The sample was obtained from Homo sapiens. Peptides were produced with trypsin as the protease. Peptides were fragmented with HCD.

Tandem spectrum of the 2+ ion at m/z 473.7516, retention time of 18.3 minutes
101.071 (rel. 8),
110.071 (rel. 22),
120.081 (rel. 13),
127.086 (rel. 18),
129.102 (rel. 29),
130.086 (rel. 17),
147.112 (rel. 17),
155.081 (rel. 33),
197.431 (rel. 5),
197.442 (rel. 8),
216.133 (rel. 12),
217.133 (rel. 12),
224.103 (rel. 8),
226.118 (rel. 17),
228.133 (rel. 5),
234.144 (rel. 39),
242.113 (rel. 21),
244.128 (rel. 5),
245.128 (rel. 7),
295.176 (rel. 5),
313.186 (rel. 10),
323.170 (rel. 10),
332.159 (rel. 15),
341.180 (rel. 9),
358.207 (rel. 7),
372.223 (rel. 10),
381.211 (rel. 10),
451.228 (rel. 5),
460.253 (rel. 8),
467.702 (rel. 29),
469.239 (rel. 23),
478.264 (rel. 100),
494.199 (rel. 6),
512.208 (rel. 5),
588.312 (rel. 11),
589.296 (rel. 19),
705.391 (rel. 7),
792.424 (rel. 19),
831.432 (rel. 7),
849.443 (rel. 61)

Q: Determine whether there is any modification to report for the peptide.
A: The answer is no.

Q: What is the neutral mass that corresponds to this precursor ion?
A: 945.489 Da; that is (m/z − 1.00728) times 2.

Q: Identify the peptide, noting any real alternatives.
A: {"PGSVQPFSK": 0.99}

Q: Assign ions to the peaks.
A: 478.264 y4 | 849.443 y8 | 234.144 y2 | 155.081 b2 | 129.102 y1-H2O | 469.239 b5 | 242.113 b3 | 589.296 y5-NH3 | 792.424 y7 | 127.086 a2 | 130.086 y1-NH3 | 226.118 int. QP | 147.112 y1 | 332.159 int. PFS | 120.081 immonium F | 216.133 y2-H2O | 217.133 int. PF-CO | 588.312 y5-H2O | 313.186 a4 | 323.170 b4-H2O | 381.211 y3 | 341.180 b4 | 460.253 y4-H2O | 101.071 immonium Q | 224.103 b3-H2O | 245.128 int. PF | 831.432 y8-H2O | 705.391 y6 | 228.133 int. VQ | 451.228 b5-H2O | 244.128 int. GSV